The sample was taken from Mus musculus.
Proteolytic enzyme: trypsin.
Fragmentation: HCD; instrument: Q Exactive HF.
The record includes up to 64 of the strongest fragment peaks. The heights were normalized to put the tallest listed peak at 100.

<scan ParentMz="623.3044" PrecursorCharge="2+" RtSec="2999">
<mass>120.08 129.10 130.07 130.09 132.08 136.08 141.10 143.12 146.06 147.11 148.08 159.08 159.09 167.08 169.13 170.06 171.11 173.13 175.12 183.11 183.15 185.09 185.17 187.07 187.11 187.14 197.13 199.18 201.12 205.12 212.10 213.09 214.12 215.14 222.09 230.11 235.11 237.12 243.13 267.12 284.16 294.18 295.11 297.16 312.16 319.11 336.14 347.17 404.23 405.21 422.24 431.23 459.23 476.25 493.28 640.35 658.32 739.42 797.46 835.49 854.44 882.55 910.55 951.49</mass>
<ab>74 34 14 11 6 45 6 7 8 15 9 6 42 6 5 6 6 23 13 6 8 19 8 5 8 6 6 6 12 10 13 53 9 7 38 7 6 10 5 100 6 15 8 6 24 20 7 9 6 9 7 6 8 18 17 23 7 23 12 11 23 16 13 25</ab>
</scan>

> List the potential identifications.
MYPDVFAQFK
Posterior probability: 99%

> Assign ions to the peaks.
120.08 -> imm F, 129.10 -> y1-H2O, 130.09 -> y1-NH3, 136.08 -> imm Y, 147.11 -> y1, 185.09 -> PD-CO internal, 213.09 -> PD internal, 267.12 -> a2, 294.18 -> y2, 295.11 -> b2, 312.16 -> PDV internal, 347.17 -> FAQ internal, 404.23 -> y3-H2O, 405.21 -> y3-NH3, 422.24 -> y3, 459.23 -> PDVF internal, 476.25 -> y8++, 493.28 -> y4, 640.35 -> y5, 658.32 -> PDVFAQ internal, 739.42 -> y6, 854.44 -> y7, 951.49 -> y8

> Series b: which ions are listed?
b2.